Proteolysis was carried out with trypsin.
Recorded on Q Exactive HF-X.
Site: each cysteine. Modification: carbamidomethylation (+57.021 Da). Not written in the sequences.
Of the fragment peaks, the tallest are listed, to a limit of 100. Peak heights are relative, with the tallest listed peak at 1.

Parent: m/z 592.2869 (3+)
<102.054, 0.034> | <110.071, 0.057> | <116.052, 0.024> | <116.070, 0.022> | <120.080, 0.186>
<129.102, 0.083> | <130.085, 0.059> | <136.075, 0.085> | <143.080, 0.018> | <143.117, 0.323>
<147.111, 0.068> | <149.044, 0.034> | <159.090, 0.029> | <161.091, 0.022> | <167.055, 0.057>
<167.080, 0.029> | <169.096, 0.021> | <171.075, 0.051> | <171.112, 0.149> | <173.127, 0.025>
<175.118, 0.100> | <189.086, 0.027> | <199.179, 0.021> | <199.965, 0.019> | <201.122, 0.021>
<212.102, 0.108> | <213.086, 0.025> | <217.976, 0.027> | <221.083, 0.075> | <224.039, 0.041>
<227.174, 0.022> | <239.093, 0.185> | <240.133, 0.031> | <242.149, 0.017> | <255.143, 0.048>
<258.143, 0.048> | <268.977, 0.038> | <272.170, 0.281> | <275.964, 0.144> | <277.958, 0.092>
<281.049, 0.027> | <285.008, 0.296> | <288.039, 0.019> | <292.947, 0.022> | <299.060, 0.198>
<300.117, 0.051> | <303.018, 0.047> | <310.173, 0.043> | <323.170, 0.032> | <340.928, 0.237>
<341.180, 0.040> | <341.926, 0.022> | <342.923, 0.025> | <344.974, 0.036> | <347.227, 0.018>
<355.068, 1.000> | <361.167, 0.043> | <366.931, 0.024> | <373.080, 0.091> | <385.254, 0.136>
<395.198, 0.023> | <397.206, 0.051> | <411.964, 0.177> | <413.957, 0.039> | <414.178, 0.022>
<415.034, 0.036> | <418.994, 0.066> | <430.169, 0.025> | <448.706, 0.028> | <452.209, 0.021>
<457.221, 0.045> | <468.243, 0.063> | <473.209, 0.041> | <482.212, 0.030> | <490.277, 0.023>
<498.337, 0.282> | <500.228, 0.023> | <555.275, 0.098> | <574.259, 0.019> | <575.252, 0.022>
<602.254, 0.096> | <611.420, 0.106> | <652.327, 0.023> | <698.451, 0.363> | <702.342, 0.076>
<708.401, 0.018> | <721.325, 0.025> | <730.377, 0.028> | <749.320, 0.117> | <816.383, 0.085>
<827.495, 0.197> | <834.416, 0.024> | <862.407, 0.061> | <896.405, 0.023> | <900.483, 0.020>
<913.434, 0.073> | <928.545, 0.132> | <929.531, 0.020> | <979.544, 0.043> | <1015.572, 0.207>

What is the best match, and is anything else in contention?
- ATYHEFLPNFSASYK - secure

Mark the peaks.
y1 (147.111) | y2 (310.173) | y3 (397.206) | y4 (468.243) | y5 (555.275) | y6 (702.342) | y7 (816.383) | y8 (913.434) | y8^2+ (457.221) | b4 (473.209) | b5 (602.254) | b6 (749.320) | b7 (862.407) | y1-H2O (129.102) | y1-NH3 (130.085) | y8-NH3 (896.405) | y8-NH3^2+ (448.706) | a5 (574.259) | a6 (721.325) | imm E (102.054) | imm H (110.071) | imm F (120.080) | imm Y (136.075)

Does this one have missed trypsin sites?
The peptide contains none.

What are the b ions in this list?
b4, b5, b6 and b7.

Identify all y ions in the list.
y1, y2, y3, y4, y5, y6, y7 and y8.